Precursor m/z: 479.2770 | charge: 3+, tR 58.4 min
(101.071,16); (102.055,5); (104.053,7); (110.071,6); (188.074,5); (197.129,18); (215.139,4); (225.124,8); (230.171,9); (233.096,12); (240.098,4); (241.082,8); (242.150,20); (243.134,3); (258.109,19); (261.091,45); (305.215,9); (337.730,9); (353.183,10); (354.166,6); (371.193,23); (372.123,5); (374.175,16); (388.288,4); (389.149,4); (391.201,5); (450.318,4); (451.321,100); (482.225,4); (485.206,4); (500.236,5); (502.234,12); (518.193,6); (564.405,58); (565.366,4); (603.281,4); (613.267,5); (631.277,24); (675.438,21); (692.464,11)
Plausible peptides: {"MELQEIQLK[TMTpro]": 0.50, "MEIQEIQLK[TMTpro]": 0.50}
Observed mass: 1434.809 Da
Fragment assignments (best match):
ion	m/z
y1	451.321
y2	564.405
y3	692.464
b2	261.091
b3	374.175
b4	502.234
b5	631.277
y3-NH3	675.438
b4-NH3	485.206
b5-H2O	613.267
a2	233.096
a5	603.281
int. EL-CO	215.139
int. EL-H2O	225.124
int. QE-H2O	240.098
int. LQ	242.150
int. EL	243.134
int. QE	258.109
int. ELQ-H2O	353.183
int. ELQ	371.193
int. ELQE	500.236
imm Q	101.071
imm E	102.055
imm M	104.053
whole tag	305.215

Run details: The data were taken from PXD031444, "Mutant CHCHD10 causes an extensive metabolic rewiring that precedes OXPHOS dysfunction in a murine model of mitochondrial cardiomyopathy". The biological material was derived from Mus musculus. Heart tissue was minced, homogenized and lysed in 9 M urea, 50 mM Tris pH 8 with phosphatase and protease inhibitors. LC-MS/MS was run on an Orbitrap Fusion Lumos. Experimental condition: material: heart. The digestion used trypsin. Fragmentation: HCD; instrument: Orbitrap Fusion Lumos.